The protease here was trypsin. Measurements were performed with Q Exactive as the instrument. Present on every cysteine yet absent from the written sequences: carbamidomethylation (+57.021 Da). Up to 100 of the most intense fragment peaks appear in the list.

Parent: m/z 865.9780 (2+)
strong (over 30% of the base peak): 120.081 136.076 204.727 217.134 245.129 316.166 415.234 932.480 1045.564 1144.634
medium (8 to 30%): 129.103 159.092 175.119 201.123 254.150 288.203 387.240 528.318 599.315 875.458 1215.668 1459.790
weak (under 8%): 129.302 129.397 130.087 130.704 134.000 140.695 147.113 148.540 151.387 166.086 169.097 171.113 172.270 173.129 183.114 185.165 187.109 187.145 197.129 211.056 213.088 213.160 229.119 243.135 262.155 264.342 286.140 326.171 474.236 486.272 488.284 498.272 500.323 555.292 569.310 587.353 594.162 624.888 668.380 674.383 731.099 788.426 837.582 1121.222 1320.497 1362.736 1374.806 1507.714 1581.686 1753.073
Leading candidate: ASIPFAVIGSNSVAEIR
Probability correct: 99%
Elemental formula: C77H127N21O24
Precursor error: +3.0 ppm
Backbone bonds with an ion: 13 of 16
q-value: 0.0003
Order taken from the database: A1-I3, A14-E15
Explained peaks: 120.08 imm F, 169.10 internal SV-H2O, 171.11 internal AV, 173.13 internal SI-CO, 175.12 y1, 183.11 internal SI-H2O, 185.17 internal VI-CO, 187.11 internal SV, 201.12 internal SI, 213.16 internal VI, 217.13 internal PF-CO, 243.14 internal EI, 245.13 internal PF, 254.15 b3-H2O, 288.20 y2, 316.17 internal PFA, 415.23 internal PFAV, 488.28 y4, 498.27 b5-H2O, 528.32 internal PFAVI, 569.31 b6-H2O, 587.35 y5, 668.38 b7-H2O, 674.38 y6, 788.43 y7, 875.46 y8, 932.48 y9, 1045.56 y10, 1144.63 y11, 1215.67 y12, 1362.74 y13, 1459.79 y14